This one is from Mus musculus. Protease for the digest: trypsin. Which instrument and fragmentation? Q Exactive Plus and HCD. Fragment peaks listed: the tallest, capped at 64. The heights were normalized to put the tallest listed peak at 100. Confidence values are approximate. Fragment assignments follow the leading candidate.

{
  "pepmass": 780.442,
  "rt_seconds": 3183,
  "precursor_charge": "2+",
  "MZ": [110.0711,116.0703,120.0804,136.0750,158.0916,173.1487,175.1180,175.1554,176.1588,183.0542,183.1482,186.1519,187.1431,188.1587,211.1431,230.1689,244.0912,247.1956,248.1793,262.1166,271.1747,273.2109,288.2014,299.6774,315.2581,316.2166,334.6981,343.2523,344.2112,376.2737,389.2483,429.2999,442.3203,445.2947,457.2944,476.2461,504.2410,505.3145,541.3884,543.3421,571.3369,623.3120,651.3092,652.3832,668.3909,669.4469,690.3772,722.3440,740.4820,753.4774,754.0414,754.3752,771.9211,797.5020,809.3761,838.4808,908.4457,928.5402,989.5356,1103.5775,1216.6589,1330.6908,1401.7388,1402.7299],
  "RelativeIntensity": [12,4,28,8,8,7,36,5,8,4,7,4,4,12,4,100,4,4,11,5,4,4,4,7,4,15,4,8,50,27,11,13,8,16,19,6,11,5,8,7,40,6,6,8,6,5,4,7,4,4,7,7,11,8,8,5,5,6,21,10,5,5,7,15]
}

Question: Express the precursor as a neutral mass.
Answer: Mass (neutral) 1558.869 Da, computed as (m/z − 1.00728) × 2.

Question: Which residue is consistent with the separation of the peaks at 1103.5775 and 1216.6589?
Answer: The gap amounts to 113.0814; the matching residue is leucine or isoleucine (L/I) at residue mass 113.0841.

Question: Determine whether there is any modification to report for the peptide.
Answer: Yes, it bears a TMT 6/10/11-plex tag on the N-terminus.

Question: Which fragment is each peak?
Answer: 175.1180 is y1 +R | 288.2014 is y2 +L | 389.2483 is y3 +T | 989.5356 is y8 | 1103.5775 is y9 +N | 1216.6589 is y10 +L | 344.2112 is b1 +[+229.1629]-N | 457.2944 is b2 +L | 571.3369 is b3 +N | 668.3909 is b4 +P | 928.5402 is b6 +IF | 158.0916 is y1-NH3 | 271.1747 is y2-NH3 | 316.2166 is a1 | 429.2999 is a2 | 543.3421 is a3 | 771.9211 is prec-NH3(2+) | 183.1482 is internal PI-CO | 211.1431 is internal PI | 244.0912 is internal NE | 262.1166 is internal FN | 504.2410 is internal IFNE | 120.0804 is imm. F | 230.1689 is tag ion

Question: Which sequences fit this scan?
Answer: [+229.1629]-NLNPIFNETLR
Certainty: 90%

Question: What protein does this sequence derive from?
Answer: Synaptotagmin-like protein 1 (Sytl1, Q99N80), residues 330 to 340.

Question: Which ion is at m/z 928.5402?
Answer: The ion b6 gives the peak at m/z 928.5402; it corresponds to the first 6 residues (NLNPIF), charge 1+.

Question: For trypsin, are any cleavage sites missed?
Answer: The peptide contains none.

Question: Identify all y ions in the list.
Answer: y1, y2, y3, y8, y9 and y10.